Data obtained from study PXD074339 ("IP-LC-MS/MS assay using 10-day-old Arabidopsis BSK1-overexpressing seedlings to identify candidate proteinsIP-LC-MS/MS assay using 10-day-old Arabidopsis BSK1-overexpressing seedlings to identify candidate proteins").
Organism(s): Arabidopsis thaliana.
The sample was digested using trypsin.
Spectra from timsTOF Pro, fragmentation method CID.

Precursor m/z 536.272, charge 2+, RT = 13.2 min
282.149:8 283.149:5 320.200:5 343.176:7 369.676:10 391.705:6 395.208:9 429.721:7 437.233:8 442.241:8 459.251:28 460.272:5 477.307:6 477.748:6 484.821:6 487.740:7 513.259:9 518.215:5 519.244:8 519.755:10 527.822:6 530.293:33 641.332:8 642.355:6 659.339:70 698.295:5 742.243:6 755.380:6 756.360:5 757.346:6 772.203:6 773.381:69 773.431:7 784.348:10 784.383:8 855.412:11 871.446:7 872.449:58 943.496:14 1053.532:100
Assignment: QAVNEAHFR, 0.99
Calculated mass: 1070.5257 Da
Intensity explained: 54%
Backbone bonds with an ion: 6 of 8
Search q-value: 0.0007
Assigned peaks: 282.149 is b3-NH3, 395.208 is b4-H2O, 459.251 is y3, 513.259 is y4-NH3, 530.293 is y4, 641.332 is y5-H2O, 659.339 is y5, 755.380 is y6-H2O, 756.360 is y6-NH3, 773.381 is y6, 855.412 is y7-NH3, 872.449 is y7, 943.496 is y8